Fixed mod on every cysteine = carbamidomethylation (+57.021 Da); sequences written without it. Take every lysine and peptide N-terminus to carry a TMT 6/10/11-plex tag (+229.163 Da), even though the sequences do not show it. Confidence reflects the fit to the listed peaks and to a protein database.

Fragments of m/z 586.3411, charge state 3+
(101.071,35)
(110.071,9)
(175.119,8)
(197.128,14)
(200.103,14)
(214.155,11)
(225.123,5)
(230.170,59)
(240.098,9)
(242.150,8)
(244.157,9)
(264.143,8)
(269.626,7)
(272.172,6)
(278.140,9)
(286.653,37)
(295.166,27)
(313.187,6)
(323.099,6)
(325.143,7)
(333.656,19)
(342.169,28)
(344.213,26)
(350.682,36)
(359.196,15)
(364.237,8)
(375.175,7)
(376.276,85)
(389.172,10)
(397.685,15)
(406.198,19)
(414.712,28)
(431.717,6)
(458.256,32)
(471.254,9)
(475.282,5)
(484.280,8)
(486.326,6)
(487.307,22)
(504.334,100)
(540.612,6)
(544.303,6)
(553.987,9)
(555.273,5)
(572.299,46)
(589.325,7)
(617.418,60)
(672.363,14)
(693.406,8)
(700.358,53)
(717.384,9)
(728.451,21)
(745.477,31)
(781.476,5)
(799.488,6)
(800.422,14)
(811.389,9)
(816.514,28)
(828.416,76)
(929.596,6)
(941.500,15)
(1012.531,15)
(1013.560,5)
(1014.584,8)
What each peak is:
y1 +K: 376.276
y2 +Q: 504.334
y3 +L: 617.418
y4 +Q: 745.477
y5 +A: 816.514
y6 +L: 929.596
b1 +N: 344.213
b2 +N: 458.256
b3 +N: 572.299
b4 +Q: 700.358
b5 +Q: 828.416
b6 +L: 941.500
b7 +A: 1012.531
y2-H2O: 486.326
y2-NH3: 487.307
y2-NH3²⁺: 244.157
y4-NH3: 728.451
y5-NH3: 799.488
b3-NH3: 555.273
b5-NH3: 811.389
a3: 544.303
a4: 672.363
a5: 800.422
int. AQ: 200.103
int. QL-CO: 214.155
int. QL: 242.150
int. QLA: 313.187
immonium Q: 101.071
tag ion: 230.170
Peptide: NNNQQLAQLQK (prob. 0.99)
PTMs: only the fixed ones
Chemical formula: C69[13C]8H131N21[15N]2O23
Precursor error: +1.0 ppm
Matched intensity: 66%
Bond coverage: 10 of 10
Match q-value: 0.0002
Order taken from the database: none

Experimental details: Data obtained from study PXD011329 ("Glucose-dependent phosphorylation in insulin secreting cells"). Sample origin: Rattus norvegicus. The sample: strain: INS-1E; material: cell lysate; medium: Krebs-Ringer bicarbonate HEPES buffer; extract: TiO2 phosphopeptide-enriched; multiplexed conditions: high glucose 16.7 mM and low glucose 2.5 mM at 5, 30 and 60 min. Digestion: trypsin. The instrument was LTQ Orbitrap Elite.